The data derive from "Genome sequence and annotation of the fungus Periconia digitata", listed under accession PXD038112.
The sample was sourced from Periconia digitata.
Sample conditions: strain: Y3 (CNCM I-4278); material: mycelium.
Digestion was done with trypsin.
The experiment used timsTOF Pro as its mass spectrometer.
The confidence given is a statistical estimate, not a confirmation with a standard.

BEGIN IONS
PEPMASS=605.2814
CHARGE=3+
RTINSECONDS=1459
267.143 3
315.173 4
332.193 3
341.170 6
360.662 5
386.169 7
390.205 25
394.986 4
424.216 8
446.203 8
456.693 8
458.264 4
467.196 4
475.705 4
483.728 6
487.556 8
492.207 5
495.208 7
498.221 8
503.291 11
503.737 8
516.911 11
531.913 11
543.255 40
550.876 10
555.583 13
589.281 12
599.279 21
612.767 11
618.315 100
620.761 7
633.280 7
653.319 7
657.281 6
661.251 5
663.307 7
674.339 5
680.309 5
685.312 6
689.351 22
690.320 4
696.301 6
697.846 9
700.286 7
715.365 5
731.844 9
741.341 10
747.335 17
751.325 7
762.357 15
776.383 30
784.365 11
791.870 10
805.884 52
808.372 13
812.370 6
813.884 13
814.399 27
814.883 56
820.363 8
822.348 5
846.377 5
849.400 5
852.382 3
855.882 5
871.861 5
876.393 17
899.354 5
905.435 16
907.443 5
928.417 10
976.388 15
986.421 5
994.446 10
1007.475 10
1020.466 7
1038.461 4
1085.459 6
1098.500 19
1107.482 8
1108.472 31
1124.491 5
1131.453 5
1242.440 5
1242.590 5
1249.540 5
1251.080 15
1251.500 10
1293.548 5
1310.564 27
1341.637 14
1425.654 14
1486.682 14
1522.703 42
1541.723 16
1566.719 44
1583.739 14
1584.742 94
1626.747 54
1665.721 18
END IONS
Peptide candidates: no peptide assigned